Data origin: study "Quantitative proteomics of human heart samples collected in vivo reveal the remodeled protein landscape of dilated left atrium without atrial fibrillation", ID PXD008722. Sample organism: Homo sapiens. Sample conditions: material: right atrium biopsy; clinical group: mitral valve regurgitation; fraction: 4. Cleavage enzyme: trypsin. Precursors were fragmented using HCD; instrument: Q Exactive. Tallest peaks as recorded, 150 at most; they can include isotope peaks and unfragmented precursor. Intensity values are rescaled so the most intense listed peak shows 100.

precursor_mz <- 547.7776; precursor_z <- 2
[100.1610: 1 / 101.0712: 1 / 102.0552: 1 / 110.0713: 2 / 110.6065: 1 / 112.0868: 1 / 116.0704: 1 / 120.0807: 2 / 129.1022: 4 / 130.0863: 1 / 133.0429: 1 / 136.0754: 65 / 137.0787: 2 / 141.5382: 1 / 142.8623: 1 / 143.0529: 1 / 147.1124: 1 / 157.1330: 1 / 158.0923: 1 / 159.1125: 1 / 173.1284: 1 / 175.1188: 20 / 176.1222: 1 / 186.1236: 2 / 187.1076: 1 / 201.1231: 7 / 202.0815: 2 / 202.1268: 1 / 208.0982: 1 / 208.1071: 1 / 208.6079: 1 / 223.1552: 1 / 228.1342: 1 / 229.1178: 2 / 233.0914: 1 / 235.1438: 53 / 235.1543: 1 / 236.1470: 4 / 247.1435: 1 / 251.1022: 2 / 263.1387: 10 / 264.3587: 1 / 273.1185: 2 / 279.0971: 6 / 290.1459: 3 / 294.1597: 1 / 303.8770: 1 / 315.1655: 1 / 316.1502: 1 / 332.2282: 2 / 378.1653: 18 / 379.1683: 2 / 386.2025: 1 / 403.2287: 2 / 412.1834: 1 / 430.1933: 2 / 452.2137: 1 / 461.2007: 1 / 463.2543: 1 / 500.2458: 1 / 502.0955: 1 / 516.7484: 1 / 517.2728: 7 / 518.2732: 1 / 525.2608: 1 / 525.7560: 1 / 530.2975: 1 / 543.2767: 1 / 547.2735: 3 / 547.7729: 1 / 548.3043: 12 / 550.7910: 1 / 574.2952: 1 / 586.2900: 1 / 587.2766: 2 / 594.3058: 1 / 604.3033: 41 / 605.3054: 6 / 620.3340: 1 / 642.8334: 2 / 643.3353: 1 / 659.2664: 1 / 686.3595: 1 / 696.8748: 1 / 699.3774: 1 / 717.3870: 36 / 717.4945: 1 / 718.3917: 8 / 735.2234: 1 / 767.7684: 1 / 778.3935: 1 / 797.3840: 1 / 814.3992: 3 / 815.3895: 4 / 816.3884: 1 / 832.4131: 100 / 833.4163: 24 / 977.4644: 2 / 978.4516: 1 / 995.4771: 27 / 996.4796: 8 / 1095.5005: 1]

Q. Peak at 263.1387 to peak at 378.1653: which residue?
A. The separation is 115.0266, consistent with aspartate (D) at residue mass 115.0269.

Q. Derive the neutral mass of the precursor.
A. By the relation M = (m/z − 1.00728) × 2, M is 1093.541 Da.

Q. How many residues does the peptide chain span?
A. Residue count: 9.

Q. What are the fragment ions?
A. y1 +R = 175.1188; y2 +D = 290.1459; y3 +I = 403.2287; y4 +N = 517.2728; y5 +S = 604.3033; y6 +I = 717.3870; y7 +D = 832.4131; y8 +Y = 995.4771; b2 +VY = 263.1387; b3 +D = 378.1653; y1-NH3 = 158.0923; y2-NH3 = 273.1185; y3-NH3 = 386.2025; y4-NH3 = 500.2458; y5-H2O = 586.2900; y5-NH3 = 587.2766; y6-H2O = 699.3774; y7-H2O = 814.3992; y7-NH3 = 815.3895; y8-H2O = 977.4644; y8-NH3 = 978.4516; a2 = 235.1438; p++ = 547.7729; internal IS-CO = 173.1284; internal IS = 201.1231; internal SN = 202.0815; internal NI = 228.1342; internal DI = 229.1178; internal YD-CO = 251.1022; internal YD = 279.0971; internal ISN = 315.1655; internal DIS = 316.1502; internal DISN = 430.1933; imm. R-NH3 = 112.0868; imm. Y = 136.0754; imm. Y 13C = 137.0787; y1 13C = 176.1222; internal IS 13C = 202.1268; a2 13C = 236.1470; b3 13C = 379.1683; y4 13C = 518.2732; y5 13C = 605.3054; y6 13C = 718.3917; y7-NH3 13C = 816.3884; y7 13C = 833.4163; y8 13C = 996.4796

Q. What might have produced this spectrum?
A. VYDISNIDR (very strong, 99%)

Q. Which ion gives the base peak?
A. Identity of m/z 832.4131: y7 - the last 7 residues (DISNIDR), charge 1+.

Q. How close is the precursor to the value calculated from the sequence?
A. Theory gives m/z 547.7775; the error is then +0.2 ppm.

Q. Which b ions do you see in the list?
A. b2 and b3.